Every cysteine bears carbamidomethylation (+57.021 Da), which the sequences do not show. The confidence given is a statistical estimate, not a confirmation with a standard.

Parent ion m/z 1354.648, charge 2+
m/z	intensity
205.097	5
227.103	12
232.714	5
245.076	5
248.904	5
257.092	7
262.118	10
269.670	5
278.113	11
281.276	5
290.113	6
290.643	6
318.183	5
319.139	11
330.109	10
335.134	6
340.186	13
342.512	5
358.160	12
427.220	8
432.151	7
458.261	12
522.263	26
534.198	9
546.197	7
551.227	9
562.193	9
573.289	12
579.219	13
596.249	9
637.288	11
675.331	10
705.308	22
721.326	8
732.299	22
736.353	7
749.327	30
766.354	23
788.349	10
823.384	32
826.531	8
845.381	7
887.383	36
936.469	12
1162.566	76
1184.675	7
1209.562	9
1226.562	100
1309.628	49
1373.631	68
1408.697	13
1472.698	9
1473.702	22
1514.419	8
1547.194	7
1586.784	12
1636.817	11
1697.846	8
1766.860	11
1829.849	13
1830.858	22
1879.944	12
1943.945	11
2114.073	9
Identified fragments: 522.263 is y4 | 637.288 is y5 +D | 887.383 is y7 +SY | 1226.562 is y10 +PEI | 1373.631 is y11 +F | 1472.698 is y12 +V | 1829.849 is y15 +EDL | 335.134 is b3 +GNY | 596.249 is b5 +NF | 766.354 is b7 +GL | 458.261 is y4-CH4SO | 573.289 is y5-CH4SO | 736.353 is y6-CH4SO | 823.384 is y7-CH4SO | 936.469 is y8-CH4SO | 1162.566 is y10-CH4SO | 1309.628 is y11-CH4SO | 1408.697 is y12-CH4SO | 1636.817 is y14-CH4SO | 432.151 is b4-NH3 | 579.219 is b5-NH3 | 749.327 is b7-NH3 | 318.183 is int(FGL) | 319.139 is int(NFG) | 340.186 is int(PEI) | 358.160 is int(LED) | 427.220 is int(PEIS) | 705.308 is int(PEISYD) | 1830.858 is y15 iso1
Best hit: GNYNFGLLEDLVFPEISYDM(+15.99)IDK
Estimated confidence: probable
Modified residues: oxidation on M20
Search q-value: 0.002
Organism: Coprothermobacter proteolyticus
Observed mass: 2707.281 Da
Residues whose order the peaks leave open: G1-Y3, N4-F5, G6-L7, E9-L11, P14-I16, S17-Y18, M20-K23

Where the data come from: Sample conditions: organism: SEM1b microbial consortium (Ruminiclostridium thermocellum, Coprothermobacter proteolyticus, Methanothermobacter thermautotrophicus and others); material: cells from culture; medium: spruce cellulose medium; time: 13 h. Digestion enzyme: trypsin. Acquisition: HCD on Q Exactive.